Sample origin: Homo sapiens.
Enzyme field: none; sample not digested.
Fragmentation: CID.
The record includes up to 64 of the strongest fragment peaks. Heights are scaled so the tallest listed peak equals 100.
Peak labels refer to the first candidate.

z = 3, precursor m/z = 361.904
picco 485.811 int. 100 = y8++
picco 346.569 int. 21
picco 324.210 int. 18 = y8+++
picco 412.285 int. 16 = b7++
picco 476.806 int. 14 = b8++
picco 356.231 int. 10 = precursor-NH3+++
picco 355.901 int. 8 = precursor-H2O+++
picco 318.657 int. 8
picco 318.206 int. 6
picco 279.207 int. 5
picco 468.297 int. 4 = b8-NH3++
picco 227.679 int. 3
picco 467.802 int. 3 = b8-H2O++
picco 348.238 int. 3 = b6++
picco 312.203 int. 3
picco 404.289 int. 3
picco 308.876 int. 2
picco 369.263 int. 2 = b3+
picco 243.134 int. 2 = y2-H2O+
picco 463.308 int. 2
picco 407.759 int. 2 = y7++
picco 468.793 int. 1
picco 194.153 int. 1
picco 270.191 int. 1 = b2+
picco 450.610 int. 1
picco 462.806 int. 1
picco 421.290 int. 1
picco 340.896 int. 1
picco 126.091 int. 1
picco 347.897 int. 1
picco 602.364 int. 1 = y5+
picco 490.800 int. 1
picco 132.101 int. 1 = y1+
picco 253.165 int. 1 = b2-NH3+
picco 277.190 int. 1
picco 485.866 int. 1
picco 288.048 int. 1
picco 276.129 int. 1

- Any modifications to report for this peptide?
  Negative.

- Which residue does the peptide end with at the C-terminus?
  That is leucine or isoleucine (L/I).

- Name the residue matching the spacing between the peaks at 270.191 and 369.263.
  The spacing comes out at 99.072. That corresponds to valine (V), residue mass 99.068.

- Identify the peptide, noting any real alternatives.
  IRVLGRKEL 99%